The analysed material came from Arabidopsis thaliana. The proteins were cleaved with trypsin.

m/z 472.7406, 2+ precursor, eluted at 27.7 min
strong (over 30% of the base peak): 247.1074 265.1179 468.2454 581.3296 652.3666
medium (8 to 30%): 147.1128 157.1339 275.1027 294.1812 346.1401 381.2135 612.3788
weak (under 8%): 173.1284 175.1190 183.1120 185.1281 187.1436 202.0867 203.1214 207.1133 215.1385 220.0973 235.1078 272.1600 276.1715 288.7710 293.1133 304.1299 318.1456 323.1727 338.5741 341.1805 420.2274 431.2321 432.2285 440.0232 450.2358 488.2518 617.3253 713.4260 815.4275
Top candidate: EYAISSFK (confidence 0.99)
Mods: none
Molecular formula: C44H65N9O14
Error: +1.6 ppm
Intensity explained: 76%
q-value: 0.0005
Observed mass: 943.467 Da
Order taken from the database: none
Ions assigned:
468.2454: y_4
652.3666: y_6
265.1179: a_2
581.3296: y_5
294.1812: y_2
381.2135: y_3
157.1339: AI-CO internal
147.1128: y_1
346.1401: b_3-H2O
275.1027: b_2-H2O
450.2358: y_4-H2O
293.1133: b_2
207.1133: YA-CO internal
185.1281: AI internal
815.4275: y_7
276.1715: y_2-H2O
272.1600: AIS internal
235.1078: YA internal